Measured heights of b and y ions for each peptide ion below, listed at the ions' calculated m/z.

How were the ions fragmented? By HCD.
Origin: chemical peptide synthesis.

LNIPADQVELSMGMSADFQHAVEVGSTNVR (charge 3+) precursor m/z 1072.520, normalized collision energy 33
m/z=175.119; int=29; label=y1
m/z=228.134; int=100; label=b2
m/z=274.187; int=5; label=y2
m/z=341.218; int=9; label=b3
m/z=489.278; int=5; label=y4
m/z=633.331; int=29; label=y6
m/z=732.400; int=15; label=y7
m/z=815.403; int=5; label=y15(2+)
m/z=858.919; int=8; label=y16(2+)
m/z=861.442; int=39; label=y8
m/z=952.950; int=14; label=y18(2+)
m/z=960.511; int=30; label=y9
m/z=1018.470; int=13; label=y19(2+)
m/z=1031.548; int=38; label=y10
m/z=1061.986; int=22; label=y20(2+)
m/z=1118.528; int=8; label=y21(2+)
m/z=1168.607; int=35; label=y11
m/z=1183.049; int=19; label=y22(2+)
m/z=1232.583; int=7; label=y23(2+)
m/z=1296.666; int=13; label=y12
m/z=1438.171; int=16; label=y27(2+)
m/z=1443.734; int=6; label=y13
m/z=1558.761; int=9; label=y14

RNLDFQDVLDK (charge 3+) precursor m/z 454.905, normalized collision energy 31
m/z=147.113; int=40; label=y1
m/z=192.621; int=1; label=b3(2+)
m/z=237.650; int=3; label=y4(2+)
m/z=250.135; int=2; label=b4(2+)
m/z=262.140; int=33; label=y2
m/z=271.151; int=16; label=b2
m/z=295.163; int=2; label=y5(2+)
m/z=323.669; int=1; label=b5(2+)
m/z=375.224; int=22; label=y3
m/z=384.235; int=25; label=b3
m/z=474.292; int=15; label=y4
m/z=490.240; int=1; label=y8(2+)
m/z=499.262; int=100; label=b4
m/z=551.288; int=1; label=b9(2+)
m/z=589.319; int=40; label=y5
m/z=608.801; int=2; label=b10(2+)
m/z=646.331; int=24; label=b5
m/z=717.378; int=10; label=y6
m/z=774.389; int=2; label=b6
m/z=864.446; int=1; label=y7
m/z=889.416; int=10; label=b7

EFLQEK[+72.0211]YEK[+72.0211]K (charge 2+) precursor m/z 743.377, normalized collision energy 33
m/z=147.113; int=46; label=y1
m/z=277.118; int=95; label=b2
m/z=347.229; int=100; label=y2
m/z=390.202; int=9; label=b3
m/z=420.229; int=3; label=y5(2+)
m/z=476.271; int=33; label=y3
m/z=518.261; int=5; label=b4
m/z=548.780; int=5; label=y7(2+)
m/z=605.322; int=3; label=y8(2+)
m/z=639.335; int=74; label=y4
m/z=839.451; int=64; label=y5
m/z=968.494; int=96; label=y6
m/z=1096.552; int=55; label=y7
m/z=1209.636; int=40; label=y8

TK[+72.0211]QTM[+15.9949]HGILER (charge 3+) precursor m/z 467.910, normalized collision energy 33
m/z=175.119; int=39; label=y1
m/z=302.171; int=27; label=b2
m/z=304.162; int=9; label=y2
m/z=362.709; int=39; label=y6(2+)
m/z=408.189; int=2; label=b6(2+)
m/z=417.246; int=30; label=y3
m/z=430.230; int=9; label=b3
m/z=436.226; int=7; label=y7(2+)
m/z=436.700; int=2; label=b7(2+)
m/z=486.750; int=13; label=y8(2+)
m/z=493.242; int=1; label=b8(2+)
m/z=530.330; int=20; label=y4
m/z=531.277; int=4; label=b4
m/z=550.779; int=6; label=y9(2+)
m/z=587.351; int=100; label=y5
m/z=650.838; int=10; label=y10(2+)
m/z=724.410; int=48; label=y6
m/z=871.445; int=7; label=y7
m/z=972.493; int=7; label=y8
m/z=985.477; int=1; label=b8
m/z=1100.552; int=1; label=y9

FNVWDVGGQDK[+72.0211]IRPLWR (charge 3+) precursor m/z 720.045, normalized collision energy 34
m/z=175.119; int=22; label=y1
m/z=262.119; int=100; label=b2
m/z=361.187; int=14; label=b3
m/z=364.222; int=1; label=y5(2+)
m/z=520.822; int=27; label=y7(2+)
m/z=547.266; int=2; label=b4
m/z=571.335; int=13; label=y4
m/z=578.335; int=3; label=y8(2+)
m/z=662.293; int=3; label=b5
m/z=670.875; int=9; label=y10(2+)
m/z=699.386; int=66; label=y11(2+)
m/z=748.920; int=94; label=y12(2+)
m/z=761.362; int=1; label=b6
m/z=806.434; int=77; label=y13(2+)
m/z=899.468; int=91; label=b15(2+)
m/z=899.473; int=91; label=y14(2+)
m/z=949.008; int=31; label=y15(2+)
m/z=1006.029; int=5; label=y16(2+)
m/z=1040.636; int=2; label=y7

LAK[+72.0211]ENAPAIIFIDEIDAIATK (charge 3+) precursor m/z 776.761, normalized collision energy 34
m/z=147.113; int=13; label=y1
m/z=185.128; int=5; label=b2
m/z=248.160; int=19; label=y2
m/z=319.198; int=52; label=y3
m/z=350.187; int=6; label=b6(2+)
m/z=385.245; int=18; label=b3
m/z=398.714; int=16; label=b7(2+)
m/z=432.282; int=22; label=y4
m/z=434.232; int=22; label=b8(2+)
m/z=490.774; int=16; label=b9(2+)
m/z=503.319; int=28; label=y5
m/z=514.287; int=10; label=b4
m/z=547.316; int=10; label=b10(2+)
m/z=618.346; int=33; label=y6
m/z=628.330; int=10; label=b5
m/z=699.367; int=82; label=b6
m/z=731.430; int=26; label=y7
m/z=796.420; int=9; label=b7
m/z=860.472; int=29; label=y8
m/z=867.457; int=88; label=b8
m/z=975.499; int=100; label=y9
m/z=980.541; int=69; label=b9
m/z=1088.583; int=51; label=y10
m/z=1091.586; int=2; label=b20(2+)
m/z=1093.625; int=22; label=b10
m/z=1235.652; int=52; label=y11
m/z=1240.694; int=5; label=b11
m/z=1348.736; int=13; label=y12
m/z=1461.820; int=1; label=y13

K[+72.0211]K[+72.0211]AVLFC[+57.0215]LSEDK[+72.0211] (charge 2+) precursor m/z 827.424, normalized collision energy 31
m/z=334.161; int=2; label=y2
m/z=401.239; int=100; label=b2
m/z=472.277; int=96; label=b3
m/z=550.235; int=10; label=y4
m/z=552.810; int=1; label=b8(2+)
m/z=571.345; int=31; label=b4
m/z=663.320; int=21; label=y5
m/z=684.429; int=9; label=b5
m/z=831.497; int=5; label=b6
m/z=991.528; int=3; label=b7
m/z=1083.503; int=1; label=y8
m/z=1182.571; int=1; label=y9
m/z=1191.644; int=4; label=b9

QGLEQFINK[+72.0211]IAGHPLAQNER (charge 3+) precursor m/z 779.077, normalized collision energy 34
m/z=175.119; int=24; label=y1
m/z=186.087; int=11; label=b2
m/z=299.171; int=14; label=b3
m/z=304.162; int=2; label=y2
m/z=414.222; int=6; label=y7(2+)
m/z=418.204; int=4; label=y3
m/z=428.214; int=6; label=b4
m/z=482.752; int=4; label=y8(2+)
m/z=511.262; int=2; label=y9(2+)
m/z=546.263; int=5; label=y4
m/z=546.781; int=5; label=y10(2+)
m/z=603.323; int=6; label=y11(2+)
m/z=617.300; int=13; label=y5
m/z=703.381; int=10; label=y12(2+)
m/z=730.384; int=6; label=y6
m/z=760.402; int=16; label=y13(2+)
m/z=816.944; int=15; label=y14(2+)
m/z=827.437; int=100; label=y7
m/z=890.479; int=15; label=y15(2+)
m/z=930.468; int=3; label=b8
m/z=954.508; int=6; label=y16(2+)
m/z=964.496; int=13; label=y8
m/z=1019.029; int=3; label=y17(2+)
m/z=1021.517; int=29; label=y9
m/z=1092.554; int=46; label=y10
m/z=1104.082; int=2; label=y19(2+)
m/z=1205.639; int=20; label=y11
m/z=1405.755; int=5; label=y12
m/z=1519.798; int=6; label=y13
m/z=1632.882; int=1; label=y14

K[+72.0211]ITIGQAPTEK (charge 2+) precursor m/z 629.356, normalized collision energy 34
m/z=147.113; int=4; label=y1
m/z=276.155; int=5; label=y2
m/z=314.207; int=26; label=b2
m/z=377.203; int=4; label=y3
m/z=415.255; int=32; label=b3
m/z=474.256; int=74; label=y4
m/z=528.339; int=1; label=b4
m/z=545.293; int=23; label=y5
m/z=585.361; int=1; label=b5
m/z=673.352; int=4; label=y6
m/z=713.419; int=1; label=b6
m/z=730.373; int=60; label=y7
m/z=784.456; int=1; label=b7
m/z=843.457; int=24; label=y8
m/z=944.505; int=100; label=y9
m/z=1057.589; int=11; label=y10

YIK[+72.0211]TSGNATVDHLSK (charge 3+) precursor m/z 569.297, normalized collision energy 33
m/z=147.113; int=32; label=y1
m/z=234.145; int=51; label=y2
m/z=242.648; int=4; label=y4(2+)
m/z=277.155; int=30; label=b2
m/z=300.161; int=6; label=y5(2+)
m/z=347.229; int=34; label=y3
m/z=349.695; int=11; label=y6(2+)
m/z=400.219; int=25; label=y7(2+)
m/z=435.738; int=11; label=y8(2+)
m/z=477.271; int=48; label=b3
m/z=484.288; int=63; label=y4
m/z=521.270; int=10; label=y10(2+)
m/z=564.786; int=19; label=y11(2+)
m/z=578.318; int=13; label=b4
m/z=599.315; int=87; label=y5
m/z=615.310; int=24; label=y12(2+)
m/z=665.350; int=8; label=b5
m/z=698.383; int=83; label=y6
m/z=715.368; int=40; label=y13(2+)
m/z=722.372; int=12; label=b6
m/z=799.431; int=100; label=y7
m/z=836.415; int=18; label=b7
m/z=870.468; int=39; label=y8
m/z=907.452; int=11; label=b8
m/z=984.511; int=15; label=y9
m/z=1041.532; int=31; label=y10
m/z=1128.564; int=62; label=y11
m/z=1229.612; int=36; label=y12

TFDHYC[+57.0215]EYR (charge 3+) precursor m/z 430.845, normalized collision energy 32
m/z=175.119; int=54; label=y1
m/z=249.123; int=6; label=b2
m/z=251.108; int=5; label=b4(2+)
m/z=314.131; int=3; label=y4(2+)
m/z=332.640; int=1; label=b5(2+)
m/z=338.182; int=50; label=y2
m/z=364.150; int=1; label=b3
m/z=395.663; int=2; label=y5(2+)
m/z=464.193; int=94; label=y6(2+)
m/z=467.225; int=20; label=y3
m/z=501.209; int=3; label=b4
m/z=521.706; int=76; label=y7(2+)
m/z=595.240; int=48; label=y8(2+)
m/z=627.255; int=65; label=y4
m/z=790.319; int=100; label=y5
m/z=824.303; int=1; label=b6
m/z=927.378; int=8; label=y6
m/z=1042.405; int=4; label=y7

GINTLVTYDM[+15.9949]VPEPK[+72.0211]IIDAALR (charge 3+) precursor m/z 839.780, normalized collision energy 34
m/z=171.113; int=10; label=b2
m/z=175.119; int=27; label=y1
m/z=285.156; int=8; label=b3
m/z=288.203; int=13; label=y2
m/z=359.240; int=4; label=y3
m/z=386.203; int=14; label=b4
m/z=430.277; int=39; label=y4
m/z=499.287; int=5; label=b5
m/z=534.824; int=54; label=y9(2+)
m/z=545.304; int=12; label=y5
m/z=598.356; int=5; label=b6
m/z=647.872; int=9; label=y11(2+)
m/z=658.388; int=22; label=y6
m/z=771.472; int=31; label=y7
m/z=971.588; int=10; label=y8
m/z=1068.641; int=72; label=y9
m/z=1197.684; int=5; label=y10
m/z=1294.737; int=100; label=y11
m/z=1393.805; int=5; label=y12

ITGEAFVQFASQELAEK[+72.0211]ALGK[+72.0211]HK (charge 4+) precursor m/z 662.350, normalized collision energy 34
m/z=147.113; int=14; label=y1
m/z=215.139; int=36; label=b2
m/z=272.160; int=4; label=b3
m/z=284.172; int=38; label=y2
m/z=327.700; int=3; label=y5(2+)
m/z=401.203; int=18; label=b4
m/z=463.277; int=8; label=y7(2+)
m/z=472.240; int=23; label=b5
m/z=484.288; int=17; label=y3
m/z=527.798; int=6; label=y8(2+)
m/z=541.309; int=79; label=y4
m/z=563.317; int=15; label=y9(2+)
m/z=619.309; int=70; label=b6
m/z=619.859; int=15; label=y10(2+)
m/z=654.393; int=52; label=y5
m/z=684.380; int=22; label=y11(2+)
m/z=718.377; int=25; label=b7
m/z=725.430; int=82; label=y6
m/z=748.409; int=17; label=y12(2+)
m/z=749.399; int=6; label=y19(3+)
m/z=791.925; int=54; label=y13(2+)
m/z=792.413; int=51; label=y20(3+)
m/z=827.444; int=44; label=y14(2+)
m/z=846.436; int=34; label=b8
m/z=900.978; int=38; label=y15(2+)
m/z=925.547; int=60; label=y7
m/z=965.007; int=9; label=y16(2+)
m/z=993.504; int=9; label=b9
m/z=1014.542; int=4; label=y17(2+)
m/z=1054.589; int=66; label=y8
m/z=1125.626; int=100; label=y9
m/z=1238.710; int=53; label=y10
m/z=1367.753; int=37; label=y11
m/z=1495.812; int=5; label=y12
m/z=1582.844; int=8; label=y13
m/z=1653.881; int=5; label=y14
m/z=1800.949; int=4; label=y15

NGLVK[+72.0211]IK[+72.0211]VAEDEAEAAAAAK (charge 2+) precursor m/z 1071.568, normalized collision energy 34
m/z=147.113; int=11; label=y1
m/z=172.072; int=23; label=b2
m/z=218.150; int=10; label=y2
m/z=285.156; int=100; label=b3
m/z=289.187; int=11; label=y3
m/z=360.224; int=16; label=y4
m/z=384.224; int=27; label=b4
m/z=431.261; int=20; label=y5
m/z=502.298; int=23; label=y6
m/z=584.340; int=23; label=b5
m/z=631.341; int=15; label=y7
m/z=697.424; int=8; label=b6
m/z=702.378; int=7; label=y8
m/z=831.421; int=12; label=y9
m/z=897.540; int=7; label=b7
m/z=946.448; int=10; label=y10
m/z=1075.490; int=19; label=y11
m/z=1146.527; int=52; label=y12
m/z=1245.596; int=36; label=y13
m/z=1445.712; int=39; label=y14
m/z=1558.796; int=21; label=y15
m/z=1758.912; int=12; label=y16